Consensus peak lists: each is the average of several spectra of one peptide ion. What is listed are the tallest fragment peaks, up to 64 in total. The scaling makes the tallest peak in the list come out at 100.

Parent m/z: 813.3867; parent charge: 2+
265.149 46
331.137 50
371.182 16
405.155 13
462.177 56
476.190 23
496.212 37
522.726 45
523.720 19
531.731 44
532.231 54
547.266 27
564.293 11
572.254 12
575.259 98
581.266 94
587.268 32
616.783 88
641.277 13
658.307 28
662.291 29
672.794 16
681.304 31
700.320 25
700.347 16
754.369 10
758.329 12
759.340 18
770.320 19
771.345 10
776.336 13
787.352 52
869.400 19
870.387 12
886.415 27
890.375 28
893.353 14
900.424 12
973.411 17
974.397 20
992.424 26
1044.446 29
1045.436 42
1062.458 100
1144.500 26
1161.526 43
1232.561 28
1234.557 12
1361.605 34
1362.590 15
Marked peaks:
265.149 y2
564.293 y5
331.137 b3
462.177 b4
575.259 b5
662.291 b6
776.336 b7
890.375 b8
1062.458 b10
1161.526 b11
1232.561 b12
1361.605 b13
758.329 b7-H2O
973.411 b9-H2O
974.397 b9-NH3
1044.446 b10-H2O
1045.436 b10-NH3
1144.500 b11-NH3
547.266 a5
371.182 internal AVAE
405.155 internal C(+57.02)MI
1362.590 b13 M+1
Candidate: AVC(+57.02)MISNNTAVAEVF
Estimated confidence: very strong
Also possible: -
Chemical formula: C69H112N18O23S2

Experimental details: Source organism: Zea mays. Fragmentation | CID.